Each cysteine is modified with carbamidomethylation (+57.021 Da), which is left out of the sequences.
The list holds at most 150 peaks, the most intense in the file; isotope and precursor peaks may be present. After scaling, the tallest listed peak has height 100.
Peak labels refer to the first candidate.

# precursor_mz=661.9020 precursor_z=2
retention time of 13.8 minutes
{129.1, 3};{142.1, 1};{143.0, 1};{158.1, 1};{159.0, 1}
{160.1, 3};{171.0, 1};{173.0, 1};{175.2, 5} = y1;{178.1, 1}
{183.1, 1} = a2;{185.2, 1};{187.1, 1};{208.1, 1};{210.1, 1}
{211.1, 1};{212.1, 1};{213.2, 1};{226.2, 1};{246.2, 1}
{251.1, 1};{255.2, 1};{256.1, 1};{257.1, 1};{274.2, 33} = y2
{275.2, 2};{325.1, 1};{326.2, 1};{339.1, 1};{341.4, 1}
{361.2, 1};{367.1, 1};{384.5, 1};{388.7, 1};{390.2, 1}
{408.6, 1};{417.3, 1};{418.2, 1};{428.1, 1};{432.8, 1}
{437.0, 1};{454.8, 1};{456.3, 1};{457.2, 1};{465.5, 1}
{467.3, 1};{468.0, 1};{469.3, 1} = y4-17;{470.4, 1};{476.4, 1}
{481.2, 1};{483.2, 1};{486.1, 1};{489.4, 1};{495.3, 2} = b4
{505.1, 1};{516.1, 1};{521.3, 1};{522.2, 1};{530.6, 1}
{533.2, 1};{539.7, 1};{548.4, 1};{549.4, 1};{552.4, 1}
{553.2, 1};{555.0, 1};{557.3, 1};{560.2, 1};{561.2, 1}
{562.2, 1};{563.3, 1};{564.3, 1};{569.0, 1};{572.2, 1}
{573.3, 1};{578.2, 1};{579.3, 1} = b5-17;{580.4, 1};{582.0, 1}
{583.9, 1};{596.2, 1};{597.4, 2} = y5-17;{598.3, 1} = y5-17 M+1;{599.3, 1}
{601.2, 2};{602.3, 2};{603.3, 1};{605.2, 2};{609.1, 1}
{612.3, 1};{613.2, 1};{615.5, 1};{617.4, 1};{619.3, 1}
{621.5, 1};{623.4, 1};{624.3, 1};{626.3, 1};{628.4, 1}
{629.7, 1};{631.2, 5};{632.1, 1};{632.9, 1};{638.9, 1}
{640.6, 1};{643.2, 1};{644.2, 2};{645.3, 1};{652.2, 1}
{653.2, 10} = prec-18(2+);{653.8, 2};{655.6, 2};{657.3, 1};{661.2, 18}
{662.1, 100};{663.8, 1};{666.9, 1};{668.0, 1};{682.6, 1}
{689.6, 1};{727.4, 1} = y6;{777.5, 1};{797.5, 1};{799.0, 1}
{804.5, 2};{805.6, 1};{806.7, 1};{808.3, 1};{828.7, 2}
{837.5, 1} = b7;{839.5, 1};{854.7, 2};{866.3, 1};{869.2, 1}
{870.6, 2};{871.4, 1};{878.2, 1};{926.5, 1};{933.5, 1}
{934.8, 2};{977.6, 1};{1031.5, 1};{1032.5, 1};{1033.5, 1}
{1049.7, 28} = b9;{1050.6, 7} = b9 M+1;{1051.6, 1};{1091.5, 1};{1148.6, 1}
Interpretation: PIQRTIKPDVR
Confidence: 99%
Mods: none
Theoretical neutral mass: 1321.7830 Da
Mass error: +4.9 ppm
Bond coverage: 5 of 10
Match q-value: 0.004
Measured neutral mass: 1321.789 Da
Specificity: one end was not made by the enzyme
Order taken from the database: P1-R4, I6-K7, P8-D9

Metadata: Sample species: Sus scrofa domesticus. Extracellular vesicles isolated by differential ultracentrifugation and 0.22 µm filtration; lysed in 8 M urea, trypsin digested; nano-LC C18 75 min gradient on UltiMate 3000 coupled to Orbitrap Fusion Lumos, positive mode, data-dependent acquisition. Conditions of this sample: strain: Duroc; material: seminal plasma extracellular vesicles; method: nano-LC C18, Orbitrap Fusion Lumos, positive mode, data-dependent acquisition. Protease for the digest: trypsin. Tandem mass spectra were obtained by HCD. MS2 resolution: low (0.5 m/z tolerance).